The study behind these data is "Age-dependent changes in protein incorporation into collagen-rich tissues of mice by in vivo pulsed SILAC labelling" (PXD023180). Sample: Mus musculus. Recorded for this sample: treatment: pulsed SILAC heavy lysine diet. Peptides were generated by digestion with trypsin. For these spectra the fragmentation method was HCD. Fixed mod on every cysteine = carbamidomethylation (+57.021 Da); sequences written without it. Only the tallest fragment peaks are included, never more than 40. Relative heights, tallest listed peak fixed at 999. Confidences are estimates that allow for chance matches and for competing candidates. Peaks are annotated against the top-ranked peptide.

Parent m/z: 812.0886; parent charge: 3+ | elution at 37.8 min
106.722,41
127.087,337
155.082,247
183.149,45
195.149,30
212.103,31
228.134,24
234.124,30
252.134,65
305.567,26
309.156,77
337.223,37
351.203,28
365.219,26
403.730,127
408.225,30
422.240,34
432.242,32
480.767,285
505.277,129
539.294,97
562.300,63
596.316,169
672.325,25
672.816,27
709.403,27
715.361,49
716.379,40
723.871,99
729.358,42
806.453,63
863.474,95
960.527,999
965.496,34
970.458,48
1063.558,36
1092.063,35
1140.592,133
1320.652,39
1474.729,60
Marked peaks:
mz,ion
127.087,a2+
155.082,b2+
234.124,b3-H2O+
252.134,b3+
309.156,b4+
351.203,internal PGPV
365.219,internal IPGP
403.730,y8++
408.225,internal PGPVG
422.240,internal PGPIG
432.242,y9++
480.767,y10++
505.277,b6+
539.294,y5+
562.300,b7+
596.316,y6+
672.325,b16-H2O++
672.816,b16-NH3++
709.403,y7+
729.358,b17-NH3++
806.453,y8+
863.474,y9+
960.527,y10+
965.496,y21++
1063.558,y23++
1092.063,y24++
1140.592,y25++
1474.729,b17+
Top hit: GPPGPVGPSGKDGSNGIPGPIGPP[Oxidation]GPR - less likely, 35%
Observed mass: 2433.244 Da